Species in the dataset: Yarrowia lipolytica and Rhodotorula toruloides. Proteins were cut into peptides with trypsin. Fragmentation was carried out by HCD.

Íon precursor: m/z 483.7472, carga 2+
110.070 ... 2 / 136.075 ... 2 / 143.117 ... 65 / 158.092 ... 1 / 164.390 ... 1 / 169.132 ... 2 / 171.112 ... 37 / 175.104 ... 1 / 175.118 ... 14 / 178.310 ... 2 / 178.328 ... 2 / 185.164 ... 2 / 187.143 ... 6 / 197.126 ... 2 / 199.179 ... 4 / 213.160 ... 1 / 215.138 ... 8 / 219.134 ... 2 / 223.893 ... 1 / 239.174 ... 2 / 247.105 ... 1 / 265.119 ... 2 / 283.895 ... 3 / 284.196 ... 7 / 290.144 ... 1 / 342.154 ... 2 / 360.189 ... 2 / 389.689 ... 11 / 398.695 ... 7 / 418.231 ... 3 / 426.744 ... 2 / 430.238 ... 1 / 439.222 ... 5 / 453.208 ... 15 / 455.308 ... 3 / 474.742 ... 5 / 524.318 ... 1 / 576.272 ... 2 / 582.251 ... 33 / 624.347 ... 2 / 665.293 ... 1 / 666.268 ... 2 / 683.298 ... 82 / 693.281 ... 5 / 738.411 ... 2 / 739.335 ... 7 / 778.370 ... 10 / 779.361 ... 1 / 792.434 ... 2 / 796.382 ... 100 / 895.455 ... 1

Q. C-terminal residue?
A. Arginine (R)

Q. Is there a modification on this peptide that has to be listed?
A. No modifications to list.

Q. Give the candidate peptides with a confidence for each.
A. AVLTEYDR
Assignment confidence: very strong

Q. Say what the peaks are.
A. 175.118 -> y1+; 290.144 -> y2+; 453.208 -> y3+; 582.251 -> y4+; 683.298 -> y5+; 342.154 -> y5++; 796.382 -> y6+; 398.695 -> y6++; 895.455 -> y7+; 171.112 -> b2+; 284.196 -> b3+; 158.092 -> y1-NH3+; 665.293 -> y5-H2O+; 666.268 -> y5-NH3+; 778.370 -> y6-H2O+; 779.361 -> y6-NH3+; 389.689 -> y6-H2O++; 439.222 -> y7-H2O++; 143.117 -> a2+; 474.742 -> precursor-H2O++; 185.164 -> internal VL-CO; 187.143 -> internal LT-CO; 197.126 -> internal LT-H2O; 213.160 -> internal VL; 215.138 -> internal LT; 136.075 -> Imm-Y